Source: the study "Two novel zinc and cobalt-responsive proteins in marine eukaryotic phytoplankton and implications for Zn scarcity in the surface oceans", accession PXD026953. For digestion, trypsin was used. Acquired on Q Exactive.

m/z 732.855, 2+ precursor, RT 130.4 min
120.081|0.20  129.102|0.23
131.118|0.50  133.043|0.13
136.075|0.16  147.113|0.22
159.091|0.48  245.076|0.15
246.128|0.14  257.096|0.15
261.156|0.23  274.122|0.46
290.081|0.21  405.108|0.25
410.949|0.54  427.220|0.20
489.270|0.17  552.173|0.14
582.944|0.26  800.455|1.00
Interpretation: IC[+57.0215]EDFPTIDINK [probable]
Calculated monoisotopic mass: 1463.6966 Da; Matched intensity: 64%; Bonds covered: 5 of 11; Observed mass: 1463.695 Da
Labelled peaks:
147.113	y1
261.156	y2
489.270	y4
800.455	y7
274.122	b2
129.102	y1-H2O
246.128	a2
245.076	int(ED)
290.081	int(C[+57.0215]E)
405.108	int(C[+57.0215]ED)
427.220	int(PTID)
552.173	int(C[+57.0215]EDF)
120.081	imm(F)
133.043	imm(C(cam))